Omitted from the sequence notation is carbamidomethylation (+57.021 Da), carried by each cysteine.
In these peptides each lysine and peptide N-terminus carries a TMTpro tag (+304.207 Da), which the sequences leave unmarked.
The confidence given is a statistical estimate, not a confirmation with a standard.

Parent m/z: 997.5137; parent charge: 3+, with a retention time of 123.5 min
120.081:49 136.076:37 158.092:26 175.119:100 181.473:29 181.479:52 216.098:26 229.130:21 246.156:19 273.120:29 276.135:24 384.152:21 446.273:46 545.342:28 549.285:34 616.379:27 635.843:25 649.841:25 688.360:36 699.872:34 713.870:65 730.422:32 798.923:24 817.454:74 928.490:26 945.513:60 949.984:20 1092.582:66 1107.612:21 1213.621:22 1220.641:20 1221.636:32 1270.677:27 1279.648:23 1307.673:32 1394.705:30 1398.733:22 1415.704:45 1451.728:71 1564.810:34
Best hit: EDRPVSFYQLGSSQFQSNAVSLAR
Conf.: 99%
Other possibilities: nothing close
Mods: only the fixed ones | Formula: C125[13C]7H205N35[15N]2O42 | Calculated mass: 2989.5218 Da | Matched intensity: 78% | Bonds covered: 16 of 23 | Taxon: Mus musculus | Neutral mass: 2989.519 Da
Peak identities:
ion	m/z
y1	175.12
y2	246.16
y4	446.27
y5	545.34
y6	616.38
y7	730.42
y8	817.45
y9	945.51
y10	1092.58
y11	1220.64
y12	1307.67
y13	1394.71
y14	1451.73
y15	1564.81
y22++	1221.64
b2	549.29
b8++	649.84
b9++	713.87
b11++	798.92
b14++	949.98
y1-NH3	158.09
y2-NH3	229.13
y9-NH3	928.49
b3-NH3	688.36
SQ internal	216.10
SNA internal	273.12
QF internal	276.14
imm F	120.08
imm Y	136.08

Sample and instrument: Species in the dataset: Homo sapiens and Mus musculus. The sample: run type: fraction series; material: hippocampus; tmt channels: wild type and Crbn knockout mice (4 each); fraction: 14. Peptides were generated by digestion with trypsin. Peptides were fragmented with HCD and the spectra were recorded on Orbitrap Eclipse.